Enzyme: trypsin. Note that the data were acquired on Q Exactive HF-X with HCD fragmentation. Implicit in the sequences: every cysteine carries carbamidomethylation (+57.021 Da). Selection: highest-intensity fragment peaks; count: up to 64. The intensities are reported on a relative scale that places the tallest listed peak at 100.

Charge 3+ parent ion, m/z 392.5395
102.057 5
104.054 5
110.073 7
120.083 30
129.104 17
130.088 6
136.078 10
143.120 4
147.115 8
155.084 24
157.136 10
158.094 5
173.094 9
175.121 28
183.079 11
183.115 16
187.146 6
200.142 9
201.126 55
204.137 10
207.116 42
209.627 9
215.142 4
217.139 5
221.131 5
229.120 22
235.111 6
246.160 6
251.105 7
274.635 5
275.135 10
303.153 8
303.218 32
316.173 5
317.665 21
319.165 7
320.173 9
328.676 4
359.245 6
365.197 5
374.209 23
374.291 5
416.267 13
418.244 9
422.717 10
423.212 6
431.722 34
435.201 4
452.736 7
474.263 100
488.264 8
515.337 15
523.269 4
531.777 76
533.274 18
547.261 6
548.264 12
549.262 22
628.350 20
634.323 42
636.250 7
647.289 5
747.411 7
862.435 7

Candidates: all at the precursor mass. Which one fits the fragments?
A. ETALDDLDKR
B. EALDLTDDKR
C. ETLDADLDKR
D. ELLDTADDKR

Candidate B.

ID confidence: high
Marked peaks: y1+ at 175.121, y2+ at 303.218, y3+ at 418.244, y3++ at 209.627, y4+ at 533.274, y5+ at 634.323, y5++ at 317.665, y6+ at 747.411, y6++ at 374.209, y7+ at 862.435, y7++ at 431.722, y8++ at 488.264, y1-NH3+ at 158.094, y7-H2O++ at 422.717, y7-NH3++ at 423.212, b2-H2O+ at 183.079, a1+ at 102.057, a2+ at 173.094